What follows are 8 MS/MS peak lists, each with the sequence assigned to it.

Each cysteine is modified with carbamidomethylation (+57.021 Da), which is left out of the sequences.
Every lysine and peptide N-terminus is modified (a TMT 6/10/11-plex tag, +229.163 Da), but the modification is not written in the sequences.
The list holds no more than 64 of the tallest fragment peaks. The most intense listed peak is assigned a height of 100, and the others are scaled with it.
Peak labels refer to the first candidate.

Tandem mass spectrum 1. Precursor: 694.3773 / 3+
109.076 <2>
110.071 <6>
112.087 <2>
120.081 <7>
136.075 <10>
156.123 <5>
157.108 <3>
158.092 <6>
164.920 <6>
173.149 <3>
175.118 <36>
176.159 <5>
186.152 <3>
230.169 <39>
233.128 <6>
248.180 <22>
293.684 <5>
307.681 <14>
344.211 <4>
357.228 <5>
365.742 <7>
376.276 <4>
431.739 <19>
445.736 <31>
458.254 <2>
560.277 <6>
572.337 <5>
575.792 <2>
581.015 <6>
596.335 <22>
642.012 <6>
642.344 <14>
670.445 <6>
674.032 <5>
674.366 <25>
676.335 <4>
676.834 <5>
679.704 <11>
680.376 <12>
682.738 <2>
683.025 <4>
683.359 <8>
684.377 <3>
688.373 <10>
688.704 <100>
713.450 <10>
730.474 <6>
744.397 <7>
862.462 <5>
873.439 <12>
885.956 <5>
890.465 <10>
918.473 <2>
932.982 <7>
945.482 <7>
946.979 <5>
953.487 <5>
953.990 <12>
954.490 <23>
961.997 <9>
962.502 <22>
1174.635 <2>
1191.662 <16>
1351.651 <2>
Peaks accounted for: 112.087 is immonium R-NH3; 120.081 is immonium F; 136.075 is immonium Y; 157.108 is y1-H2O; 158.092 is y1-NH3; 175.118 is y1; 230.169 is whole tag; 307.681 is b4²⁺; 344.211 is b2; 357.228 is y4-NH3²⁺; 365.742 is y4²⁺; 445.736 is b6²⁺; 458.254 is b3; 575.792 is b8²⁺; 596.335 is y8²⁺; 676.335 is b10²⁺; 676.834 is b10²⁺ isotope; 688.373 is p-H2O³⁺; 688.704 is p-NH3³⁺; 713.450 is y4-NH3; 730.474 is y4; 744.397 is b5-NH3; 873.439 is b6-NH3; 890.465 is b6; 1174.635 is y8-NH3; 1191.662 is y8; 1351.651 is b10
Candidate: GGNRFEPYSNPTKR
Est. probability: 0.99
Theoretical neutral mass: 2080.1220 Da
Intensity explained: 56%
Protein's organism: Mus musculus
Order taken from the database: G1-G2, F5-E6, P7-Y8, S9-N10, P11-K13

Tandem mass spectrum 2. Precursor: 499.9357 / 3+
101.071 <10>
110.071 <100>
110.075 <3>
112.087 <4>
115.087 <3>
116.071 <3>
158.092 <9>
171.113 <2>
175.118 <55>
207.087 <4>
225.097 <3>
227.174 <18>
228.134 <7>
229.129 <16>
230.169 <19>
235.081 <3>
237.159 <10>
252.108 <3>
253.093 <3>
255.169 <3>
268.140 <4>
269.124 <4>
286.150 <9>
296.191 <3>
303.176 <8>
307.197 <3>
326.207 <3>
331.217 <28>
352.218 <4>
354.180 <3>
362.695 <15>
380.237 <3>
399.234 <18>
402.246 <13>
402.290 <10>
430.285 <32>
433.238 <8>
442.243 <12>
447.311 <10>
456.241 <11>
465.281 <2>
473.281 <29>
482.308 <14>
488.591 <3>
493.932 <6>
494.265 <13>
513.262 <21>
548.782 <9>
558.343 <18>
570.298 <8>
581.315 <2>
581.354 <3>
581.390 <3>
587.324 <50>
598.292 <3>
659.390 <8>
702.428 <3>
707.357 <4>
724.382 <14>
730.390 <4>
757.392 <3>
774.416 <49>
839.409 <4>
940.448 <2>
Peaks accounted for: 101.071 is immonium Q; 110.071 is immonium H; 112.087 is immonium R-NH3; 158.092 is y1-NH3; 171.113 is internal-AV; 175.118 is y1; 225.097 is internal-DH-CO; 228.134 is internal-VQ; 230.169 is whole tag; 252.108 is internal-HN; 253.093 is internal-DH; 286.150 is y2-NH3; 303.176 is y2; 331.217 is b1; 354.180 is y6-NH3²⁺; 362.695 is y6²⁺; 402.246 is y3; 402.290 is a2; 430.285 is b2; 456.241 is b6²⁺; 473.281 is y4; 493.932 is p-H2O³⁺; 494.265 is p-NH3³⁺; 513.262 is b7²⁺; 548.782 is b8²⁺; 558.343 is b3; 570.298 is y5-NH3; 587.324 is y5; 659.390 is b4; 707.357 is y6-NH3; 724.382 is y6; 757.392 is b5-NH3; 774.416 is b5; 839.409 is y7; 940.448 is y8
Candidate: TVQTDHNAVQR
Est. probability: 0.99
Theoretical neutral mass: 1496.7898 Da
Intensity explained: 77%
Protein's organism: Mus musculus
Order taken from the database: none

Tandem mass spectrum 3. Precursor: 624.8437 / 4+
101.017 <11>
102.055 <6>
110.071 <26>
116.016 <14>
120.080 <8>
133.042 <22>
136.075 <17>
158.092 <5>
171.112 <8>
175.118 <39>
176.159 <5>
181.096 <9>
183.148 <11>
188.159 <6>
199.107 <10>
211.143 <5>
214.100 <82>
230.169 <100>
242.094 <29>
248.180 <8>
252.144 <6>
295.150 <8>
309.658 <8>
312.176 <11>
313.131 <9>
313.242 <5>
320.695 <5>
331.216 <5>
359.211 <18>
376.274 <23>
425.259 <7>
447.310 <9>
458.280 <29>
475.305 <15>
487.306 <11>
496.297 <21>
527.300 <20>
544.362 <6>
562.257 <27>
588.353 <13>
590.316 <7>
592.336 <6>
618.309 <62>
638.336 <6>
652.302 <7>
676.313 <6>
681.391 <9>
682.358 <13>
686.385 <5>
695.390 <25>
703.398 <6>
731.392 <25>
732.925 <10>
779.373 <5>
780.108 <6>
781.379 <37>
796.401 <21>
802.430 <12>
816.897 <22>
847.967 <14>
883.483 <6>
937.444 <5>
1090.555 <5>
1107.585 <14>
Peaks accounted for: 102.055 is immonium E; 110.071 is immonium H; 133.042 is immonium C(cam); 158.092 is y1-NH3; 175.118 is y1; 230.169 is whole tag; 295.150 is y2-NH3; 312.176 is y2; 331.216 is a1; 359.211 is b1; 425.259 is y3; 458.280 is b2; 496.297 is y4; 588.353 is internal-TEK; 590.316 is a3; 618.309 is b3; 682.358 is y6; 686.385 is b8-H2O²⁺; 695.390 is b8²⁺; 703.398 is a4; 731.392 is b4; 732.925 is y11²⁺; 779.373 is y7-NH3; 796.401 is y7; 802.430 is b5; 847.967 is y13²⁺; 883.483 is y14²⁺; 1090.555 is y10-NH3; 1107.585 is y10
Candidate: EVCLATEKPTINGEAIHR
Est. probability: 0.99
Theoretical neutral mass: 2495.3572 Da
Intensity explained: 54%
Protein's organism: Mus musculus
Order taken from the database: T6-E7, P9-I11, G13-E14

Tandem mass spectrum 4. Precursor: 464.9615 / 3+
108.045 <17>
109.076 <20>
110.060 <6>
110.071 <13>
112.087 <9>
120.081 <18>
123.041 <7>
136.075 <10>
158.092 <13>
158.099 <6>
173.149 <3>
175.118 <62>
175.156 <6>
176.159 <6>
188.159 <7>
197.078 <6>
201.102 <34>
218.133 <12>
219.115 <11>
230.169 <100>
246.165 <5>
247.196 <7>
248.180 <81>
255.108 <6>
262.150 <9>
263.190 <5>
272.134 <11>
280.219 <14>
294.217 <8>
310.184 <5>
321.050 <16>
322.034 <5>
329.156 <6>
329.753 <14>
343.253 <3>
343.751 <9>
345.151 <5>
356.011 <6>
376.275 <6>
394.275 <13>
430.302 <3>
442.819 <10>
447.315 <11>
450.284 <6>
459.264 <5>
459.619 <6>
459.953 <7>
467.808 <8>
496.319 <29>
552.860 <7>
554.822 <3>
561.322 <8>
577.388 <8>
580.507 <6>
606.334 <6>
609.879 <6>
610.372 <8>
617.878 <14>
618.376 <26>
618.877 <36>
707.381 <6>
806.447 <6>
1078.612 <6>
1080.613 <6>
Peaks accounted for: 112.087 is immonium R-NH3; 120.081 is immonium F; 158.092 is y1-NH3; 175.118 is y1; 230.169 is whole tag; 272.134 is y2-NH3; 294.217 is b1²⁺; 343.751 is b2²⁺; 394.275 is b3²⁺; 459.264 is y4; 467.808 is b4²⁺; 496.319 is b5²⁺; 552.860 is b6²⁺; 606.334 is y5; 609.879 is b7²⁺; 707.381 is y6; 806.447 is y7
Candidate: KVTFGLNR
Est. probability: 0.99
Theoretical neutral mass: 1391.8655 Da
Intensity explained: 38%
Protein's organism: Mus musculus
Order taken from the database: none

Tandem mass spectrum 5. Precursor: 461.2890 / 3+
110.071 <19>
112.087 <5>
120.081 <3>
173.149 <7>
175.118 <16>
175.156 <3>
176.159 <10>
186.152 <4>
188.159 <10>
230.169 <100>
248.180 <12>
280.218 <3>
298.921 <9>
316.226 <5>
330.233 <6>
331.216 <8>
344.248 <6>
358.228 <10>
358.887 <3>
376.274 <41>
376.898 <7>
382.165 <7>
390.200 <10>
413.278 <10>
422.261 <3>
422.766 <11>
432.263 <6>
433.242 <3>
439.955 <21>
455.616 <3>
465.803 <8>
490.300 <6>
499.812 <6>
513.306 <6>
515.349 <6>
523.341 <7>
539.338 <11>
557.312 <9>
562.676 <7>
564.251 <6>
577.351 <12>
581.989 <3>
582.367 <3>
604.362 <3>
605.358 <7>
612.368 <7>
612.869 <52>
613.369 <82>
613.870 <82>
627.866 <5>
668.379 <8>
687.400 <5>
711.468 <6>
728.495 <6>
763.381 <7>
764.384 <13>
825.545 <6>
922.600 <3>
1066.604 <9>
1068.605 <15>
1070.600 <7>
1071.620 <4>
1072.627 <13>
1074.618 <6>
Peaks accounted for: 112.087 is immonium R-NH3; 175.118 is y1; 230.169 is whole tag; 316.226 is y3²⁺; 331.216 is b1; 413.278 is y5²⁺; 432.263 is a2; 455.616 is p-NH3³⁺; 515.349 is y2-NH3; 557.312 is b3; 711.468 is y4-NH3; 728.495 is y4; 825.545 is y5; 922.600 is y6
Candidate: TEPPPVKR
Est. probability: 0.90
Theoretical neutral mass: 1380.8495 Da
Intensity explained: 24%
Protein's organism: Mus musculus
Order taken from the database: V6-K7

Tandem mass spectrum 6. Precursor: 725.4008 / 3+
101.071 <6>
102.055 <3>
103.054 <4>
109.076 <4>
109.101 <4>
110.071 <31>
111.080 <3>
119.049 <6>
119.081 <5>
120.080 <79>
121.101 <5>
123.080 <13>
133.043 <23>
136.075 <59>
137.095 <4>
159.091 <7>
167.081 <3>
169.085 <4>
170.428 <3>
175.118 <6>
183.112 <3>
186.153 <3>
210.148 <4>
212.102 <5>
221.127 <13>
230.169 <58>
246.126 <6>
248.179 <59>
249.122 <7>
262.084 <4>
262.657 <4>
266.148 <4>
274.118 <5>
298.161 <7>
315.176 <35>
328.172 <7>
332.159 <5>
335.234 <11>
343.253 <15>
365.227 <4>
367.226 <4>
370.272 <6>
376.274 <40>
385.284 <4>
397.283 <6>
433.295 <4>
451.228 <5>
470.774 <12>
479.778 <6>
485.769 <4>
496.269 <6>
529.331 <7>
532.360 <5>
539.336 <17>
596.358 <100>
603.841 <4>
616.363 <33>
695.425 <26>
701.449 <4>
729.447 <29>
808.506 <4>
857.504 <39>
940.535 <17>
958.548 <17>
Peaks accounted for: 101.071 is immonium Q; 120.080 is immonium F; 133.043 is immonium C(cam); 136.075 is immonium Y; 159.091 is immonium W; 221.127 is internal-TF-CO; 230.169 is whole tag; 249.122 is internal-TF; 262.084 is internal-TC; 274.118 is internal-WS; 343.253 is b1; 376.274 is y1; 529.331 is b2; 539.336 is y2; 596.358 is y3; 616.363 is b3; 695.425 is y4; 701.449 is a4; 729.447 is b4; 808.506 is y5; 857.504 is b5; 940.535 is b6-H2O; 958.548 is b6
Candidate: LWSLQTFTCLVGYK
Est. probability: 0.90
Theoretical neutral mass: 2173.2011 Da
Intensity explained: 65%
Protein's organism: Mus musculus
Order taken from the database: F7-C9

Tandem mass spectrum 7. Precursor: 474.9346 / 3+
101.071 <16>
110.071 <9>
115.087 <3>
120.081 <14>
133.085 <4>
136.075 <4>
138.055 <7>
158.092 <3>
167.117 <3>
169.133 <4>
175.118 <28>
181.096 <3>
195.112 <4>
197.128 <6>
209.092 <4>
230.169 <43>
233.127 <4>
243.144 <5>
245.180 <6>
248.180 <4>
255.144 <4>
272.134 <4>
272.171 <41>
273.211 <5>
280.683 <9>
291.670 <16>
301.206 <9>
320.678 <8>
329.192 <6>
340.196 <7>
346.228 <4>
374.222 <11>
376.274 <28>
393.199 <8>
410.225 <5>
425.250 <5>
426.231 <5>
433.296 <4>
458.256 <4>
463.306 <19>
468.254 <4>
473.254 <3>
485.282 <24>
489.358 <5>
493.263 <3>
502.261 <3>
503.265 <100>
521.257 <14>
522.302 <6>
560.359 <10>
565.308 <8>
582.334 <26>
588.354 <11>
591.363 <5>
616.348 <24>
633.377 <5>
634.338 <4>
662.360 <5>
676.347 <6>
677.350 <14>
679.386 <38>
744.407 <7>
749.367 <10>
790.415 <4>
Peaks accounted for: 101.071 is immonium Q; 158.092 is y1-NH3; 167.117 is internal-PP-CO; 169.133 is internal-PV-CO; 175.118 is y1; 195.112 is internal-PP; 197.128 is internal-PV; 230.169 is whole tag; 243.144 is y4²⁺; 272.134 is y2-NH3; 291.670 is y5²⁺; 340.196 is y6²⁺; 346.228 is a2; 374.222 is b2; 468.254 is y4-NH3; 485.282 is y4; 503.265 is b3; 565.308 is y5-NH3; 582.334 is y5; 588.354 is a4; 616.348 is b4; 662.360 is y6-NH3; 679.386 is y6; 744.407 is b5; 790.415 is y7-NH3
Candidate: GSEIQPPPVNR
Est. probability: 0.99
Theoretical neutral mass: 1421.7830 Da
Intensity explained: 57%
Protein's organism: Mus musculus
Order taken from the database: G1-S2, P8-N10

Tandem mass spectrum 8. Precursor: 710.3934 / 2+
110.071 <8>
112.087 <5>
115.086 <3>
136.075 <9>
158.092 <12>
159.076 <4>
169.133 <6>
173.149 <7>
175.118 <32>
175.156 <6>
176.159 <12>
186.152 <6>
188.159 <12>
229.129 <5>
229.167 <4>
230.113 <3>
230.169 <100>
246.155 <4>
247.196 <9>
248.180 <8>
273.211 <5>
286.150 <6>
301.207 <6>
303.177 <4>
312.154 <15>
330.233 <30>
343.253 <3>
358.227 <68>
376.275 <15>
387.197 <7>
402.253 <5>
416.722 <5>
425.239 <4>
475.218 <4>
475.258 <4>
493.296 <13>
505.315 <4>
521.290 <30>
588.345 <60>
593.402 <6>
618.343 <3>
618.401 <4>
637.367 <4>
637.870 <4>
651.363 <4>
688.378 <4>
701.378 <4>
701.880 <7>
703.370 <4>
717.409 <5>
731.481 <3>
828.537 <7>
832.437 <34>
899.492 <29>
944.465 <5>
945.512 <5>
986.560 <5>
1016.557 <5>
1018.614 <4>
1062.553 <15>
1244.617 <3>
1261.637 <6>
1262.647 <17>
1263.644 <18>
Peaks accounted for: 112.087 is immonium R-NH3; 136.075 is immonium Y; 158.092 is y1-NH3; 159.076 is internal-TG; 175.118 is y1; 229.129 is y2-NH3; 230.113 is internal-ATG; 230.169 is whole tag; 246.155 is y2; 286.150 is y3-NH3; 303.177 is y3; 312.154 is internal-PVD; 330.233 is a1; 358.227 is b1; 387.197 is y4-NH3; 425.239 is internal-PVDL; 475.218 is internal-YPVD; 475.258 is y5; 493.296 is a2; 521.290 is b2; 588.345 is y6; 618.343 is b3; 701.880 is p-NH3²⁺; 703.370 is y7; 717.409 is b4; 832.437 is b5; 899.492 is y9; 945.512 is b6; 1016.557 is b7; 1062.553 is y10
Candidate: QYPVDLATGAR
Est. probability: 0.99
Theoretical neutral mass: 1418.7721 Da
Intensity explained: 71%
Protein's organism: Mus musculus
Order taken from the database: none

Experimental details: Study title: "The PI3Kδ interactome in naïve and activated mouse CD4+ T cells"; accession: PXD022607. Organism: Mus musculus. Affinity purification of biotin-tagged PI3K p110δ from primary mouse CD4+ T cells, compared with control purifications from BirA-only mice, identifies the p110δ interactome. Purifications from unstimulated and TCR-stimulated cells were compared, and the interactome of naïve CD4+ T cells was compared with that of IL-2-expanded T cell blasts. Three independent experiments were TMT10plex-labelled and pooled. Digested with trypsin. Spectra were recorded on Q Exactive Plus using HCD fragmentation.